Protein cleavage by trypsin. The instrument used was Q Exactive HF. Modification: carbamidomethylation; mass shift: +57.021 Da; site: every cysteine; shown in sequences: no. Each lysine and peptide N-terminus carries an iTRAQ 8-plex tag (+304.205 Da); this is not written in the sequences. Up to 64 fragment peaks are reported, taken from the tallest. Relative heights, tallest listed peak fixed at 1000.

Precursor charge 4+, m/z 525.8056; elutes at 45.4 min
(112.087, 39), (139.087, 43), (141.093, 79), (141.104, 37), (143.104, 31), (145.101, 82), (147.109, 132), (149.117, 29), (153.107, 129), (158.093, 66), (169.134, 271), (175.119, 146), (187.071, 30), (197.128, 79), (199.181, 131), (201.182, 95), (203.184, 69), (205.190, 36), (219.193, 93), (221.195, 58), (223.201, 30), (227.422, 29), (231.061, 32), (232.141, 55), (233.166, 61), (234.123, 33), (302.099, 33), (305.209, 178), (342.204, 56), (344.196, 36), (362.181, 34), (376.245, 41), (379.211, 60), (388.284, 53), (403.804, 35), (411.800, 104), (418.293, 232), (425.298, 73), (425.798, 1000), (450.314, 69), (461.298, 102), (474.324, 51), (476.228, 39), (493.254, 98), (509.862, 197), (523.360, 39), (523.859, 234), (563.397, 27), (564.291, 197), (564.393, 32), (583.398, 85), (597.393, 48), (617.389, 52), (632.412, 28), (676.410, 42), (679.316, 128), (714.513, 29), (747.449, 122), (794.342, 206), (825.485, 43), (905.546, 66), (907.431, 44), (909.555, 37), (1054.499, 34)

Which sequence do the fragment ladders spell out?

The precursor, m/z 525.8056 with charge state 4+, has neutral mass 2099.193 Da.

Starting from water plus a proton (19.018), the y series reads from the C-terminus:
y1 175.119: +156.101 = R
y2 232.141: +57.022 = G
y3 379.211: +147.070 = F
y4 493.254: +114.043 = N
y5 564.291: +71.037 = A
y6 679.316: +115.025 = D
y7 794.342: +115.026 = D
y8 907.431: +113.089 = L/I
y9 1054.499: +147.068 = F
End of the y ladder to MH+: 1045.70 = a stretch that the mass alone does not identify

These steps get as far as <1045.70>FLDDANFGR, leaving the gaps open. Mass does not tell L from I, so L stands for either.

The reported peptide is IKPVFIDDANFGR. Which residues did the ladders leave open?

Gap 1045.70 -> [+304.2054]-IK[+304.2054]PV (1045.711)
Peptide mass: 2099.199 Da (calculated).

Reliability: 0.99
Identified fragments: 112.087 -> immonium R-NH3 | 158.093 -> y1-NH3+ | 169.134 -> internal PV-CO | 175.119 -> y1+ | 187.071 -> internal DA | 197.128 -> internal PV | 231.061 -> internal DD | 232.141 -> y2+ | 302.099 -> internal DDA | 344.196 -> internal PVF | 362.181 -> y3-NH3+ | 379.211 -> y3+ | 418.293 -> b1+ | 425.798 -> b2++ | 474.324 -> b3++ | 476.228 -> y4-NH3+ | 493.254 -> y4+ | 523.859 -> b4++ | 564.291 -> y5+ | 597.393 -> b5++ | 679.316 -> y6+ | 794.342 -> y7+ | 907.431 -> y8+ | 1054.499 -> y9+